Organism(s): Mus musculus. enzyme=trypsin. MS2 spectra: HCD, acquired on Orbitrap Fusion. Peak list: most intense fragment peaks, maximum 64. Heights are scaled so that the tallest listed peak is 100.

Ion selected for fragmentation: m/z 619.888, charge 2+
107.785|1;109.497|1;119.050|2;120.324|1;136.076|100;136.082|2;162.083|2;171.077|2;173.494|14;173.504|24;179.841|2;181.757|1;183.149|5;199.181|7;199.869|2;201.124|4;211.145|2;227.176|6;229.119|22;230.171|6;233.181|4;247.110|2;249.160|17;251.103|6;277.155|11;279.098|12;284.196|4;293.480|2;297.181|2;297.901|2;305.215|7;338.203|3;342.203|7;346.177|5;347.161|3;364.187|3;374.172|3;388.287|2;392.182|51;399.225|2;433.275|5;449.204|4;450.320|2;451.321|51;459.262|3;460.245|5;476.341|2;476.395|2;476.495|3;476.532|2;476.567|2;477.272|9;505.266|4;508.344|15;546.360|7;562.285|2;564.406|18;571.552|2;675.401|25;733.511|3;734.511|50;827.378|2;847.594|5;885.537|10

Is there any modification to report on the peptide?
Yes: a TMTpro tag on K8.

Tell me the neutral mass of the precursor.
It is 1237.761 Da, since (m/z − 1.00728) × 2 gives that value.

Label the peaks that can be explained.
y1 451.321
y2 564.406
y4 734.511
y5 847.594
b2 229.119
b3 392.182
b4 505.266
b3-H2O 374.172
a2 201.124
a3 364.187
a4 477.272
internal-IL-CO 199.181
internal-IL 227.176
internal-YI-CO 249.160
internal-DY-CO 251.103
internal-YI 277.155
internal-DY 279.098
internal-ILG 284.196
imm(Y) 136.076
intact tag 305.215

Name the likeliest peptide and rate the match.
LDYILGLK(+304.21) - 95%

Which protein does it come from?
Small ribosomal subunit protein uS4 (Rps9, Q6ZWN5), residues 94 to 101.

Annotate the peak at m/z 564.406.
At m/z 564.406 the ion is y2, which denotes the last 2 residues (LK), charge 1+.

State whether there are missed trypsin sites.
Count: 0.

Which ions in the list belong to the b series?
b2, b3 and b4.